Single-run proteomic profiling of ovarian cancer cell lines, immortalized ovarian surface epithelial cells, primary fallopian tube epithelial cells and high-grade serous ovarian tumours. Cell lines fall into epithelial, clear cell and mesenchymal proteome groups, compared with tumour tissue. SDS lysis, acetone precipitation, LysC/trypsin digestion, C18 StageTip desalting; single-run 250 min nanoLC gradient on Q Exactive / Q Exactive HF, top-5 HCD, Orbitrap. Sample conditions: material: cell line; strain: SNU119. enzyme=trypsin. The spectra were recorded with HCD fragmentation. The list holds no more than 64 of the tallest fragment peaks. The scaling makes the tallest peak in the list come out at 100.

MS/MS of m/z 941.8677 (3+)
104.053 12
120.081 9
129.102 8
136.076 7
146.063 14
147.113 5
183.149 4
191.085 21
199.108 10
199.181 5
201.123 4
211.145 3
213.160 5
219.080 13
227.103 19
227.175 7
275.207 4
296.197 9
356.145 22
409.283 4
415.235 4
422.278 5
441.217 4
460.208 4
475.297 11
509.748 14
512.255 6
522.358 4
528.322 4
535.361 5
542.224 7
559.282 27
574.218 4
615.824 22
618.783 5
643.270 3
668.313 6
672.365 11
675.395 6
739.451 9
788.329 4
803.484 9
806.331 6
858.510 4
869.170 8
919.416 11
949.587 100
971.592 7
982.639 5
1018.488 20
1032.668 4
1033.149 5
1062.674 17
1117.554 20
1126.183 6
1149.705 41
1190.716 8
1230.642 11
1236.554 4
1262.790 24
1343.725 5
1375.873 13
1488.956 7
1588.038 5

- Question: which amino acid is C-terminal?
  Lysine, written K.

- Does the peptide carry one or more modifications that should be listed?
  No, none to report.

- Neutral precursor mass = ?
  2822.581 Da, calculated as (m/z − 1.00728) × 3.

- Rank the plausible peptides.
  MSPEEWTYLVVLLISIPIGFLFKK
Est. probability: 0.99
Runners-up: nothing close

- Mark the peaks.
  imm(M) at 104.053 | imm(F) at 120.081 | y1-H2O at 129.102 | imm(Y) at 136.076 | y1 at 147.113 | int. IP-CO at 183.149 | a2 at 191.085 | int. PE-CO at 199.108 | int. LL-CO at 199.181 | int. IS at 201.123 | int. IP at 211.145 | int. LV at 213.160 | b2 at 219.080 | int. PE at 227.103 | int. LL at 227.175 | y2 at 275.207 | int. PEE at 356.145 | int. PIGF at 415.235 | y3 at 422.278 | y8^2+ at 475.297 | int. PIGFL at 528.322 | y4 at 535.361 | int. PEEW at 542.224 | b5 at 574.218 | int. PEEWT at 643.270 | y6 at 739.451 | int. PEEWTY at 806.331 | y22^3+ at 869.170 | y8 at 949.587 | y9 at 1062.674 | y10 at 1149.705 | b10 at 1236.554 | y11 at 1262.790 | y12 at 1375.873 | y13 at 1488.956 | y14 at 1588.038